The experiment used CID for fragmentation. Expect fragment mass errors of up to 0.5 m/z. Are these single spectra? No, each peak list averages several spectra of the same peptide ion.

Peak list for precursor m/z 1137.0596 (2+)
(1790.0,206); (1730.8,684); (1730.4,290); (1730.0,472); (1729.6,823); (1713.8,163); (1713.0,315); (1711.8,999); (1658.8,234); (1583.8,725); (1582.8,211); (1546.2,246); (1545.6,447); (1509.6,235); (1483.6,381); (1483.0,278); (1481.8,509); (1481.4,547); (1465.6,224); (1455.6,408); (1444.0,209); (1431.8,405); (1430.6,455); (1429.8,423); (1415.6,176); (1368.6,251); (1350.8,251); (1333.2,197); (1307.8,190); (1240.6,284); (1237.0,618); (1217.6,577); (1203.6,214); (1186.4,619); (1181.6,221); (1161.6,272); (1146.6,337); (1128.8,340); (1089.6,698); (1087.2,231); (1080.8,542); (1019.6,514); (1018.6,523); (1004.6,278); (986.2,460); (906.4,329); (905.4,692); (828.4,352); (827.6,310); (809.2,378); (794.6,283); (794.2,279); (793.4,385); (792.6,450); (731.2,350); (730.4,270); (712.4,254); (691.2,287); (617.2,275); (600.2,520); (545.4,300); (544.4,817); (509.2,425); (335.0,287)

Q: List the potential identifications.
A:
* DGEALMINPDGAAIITFPENGK, 99%

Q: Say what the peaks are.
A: 544.4 (y5); 691.2 (y6); 792.6 (y7); 905.4 (y8); 1018.6 (y9); 1089.6 (y10); 1217.6 (y12); 1429.8 (y14); 617.2 (b6); 730.4 (b7); 1368.6 (b14); 1481.8 (b15); 1582.8 (b16); 1730.0 (b17); 712.4 (b7-H2O); 1350.8 (b14-H2O); 545.4 (y5 iso1); 906.4 (y8 iso1); 1483.0 (b15 iso1)

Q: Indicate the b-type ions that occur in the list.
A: b6, b7, b14, b15, b16 and b17.

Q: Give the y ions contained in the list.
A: y5, y6, y7, y8, y9, y10, y12 and y14.

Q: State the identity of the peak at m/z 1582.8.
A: Assignment for m/z 1582.8: b16, i.e. the first 16 residues (DGEALMINPDGAAIIT), charge 1+.